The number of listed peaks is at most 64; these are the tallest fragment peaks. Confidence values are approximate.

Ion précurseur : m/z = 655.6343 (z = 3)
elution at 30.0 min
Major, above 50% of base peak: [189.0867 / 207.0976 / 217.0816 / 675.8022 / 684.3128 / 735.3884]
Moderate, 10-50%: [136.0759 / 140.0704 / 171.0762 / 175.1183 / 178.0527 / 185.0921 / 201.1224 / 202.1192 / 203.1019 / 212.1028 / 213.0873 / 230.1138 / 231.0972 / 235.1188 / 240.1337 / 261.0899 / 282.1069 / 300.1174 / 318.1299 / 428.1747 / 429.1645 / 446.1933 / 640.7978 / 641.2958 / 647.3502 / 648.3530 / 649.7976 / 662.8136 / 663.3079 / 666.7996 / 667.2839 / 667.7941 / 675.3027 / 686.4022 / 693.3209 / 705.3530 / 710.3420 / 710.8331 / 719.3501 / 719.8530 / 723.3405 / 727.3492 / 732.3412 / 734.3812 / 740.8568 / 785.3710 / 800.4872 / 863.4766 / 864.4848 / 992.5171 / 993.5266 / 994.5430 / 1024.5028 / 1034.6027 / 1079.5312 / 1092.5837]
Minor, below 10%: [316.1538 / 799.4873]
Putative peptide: QTTDKGK(+43.01)HTEESIMETS - less likely, 30%; else QTTDK(+43.01)GKHTEESIMETS - less likely, 5%
Assignments, taking the likeliest candidate:
- 207.0976: y2
- 667.2839: y6
- 667.7941: y11 2+
- 230.1138: b2
- 446.1933: b4
- 316.1538: b6 2+
- 649.7976: b11 2+
- 693.3209: b12 2+
- 189.0867: y2-H2O
- 318.1299: y3-H2O
- 212.1028: b2-H2O
- 213.0873: b2-NH3
- 428.1747: b4-H2O
- 429.1645: b4-NH3
- 785.3710: b7-NH3
- 640.7978: b11-H2O 2+
- 641.2958: b11-NH3 2+
- 684.3128: b12-H2O 2+
- 740.8568: b13-H2O 2+
- 202.1192: a2

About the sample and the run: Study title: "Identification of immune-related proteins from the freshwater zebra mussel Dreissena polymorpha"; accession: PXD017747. Origin (species): Dreissena polymorpha. The peptides come from proteins digested with trypsin. MS instrument: Q Exactive HF.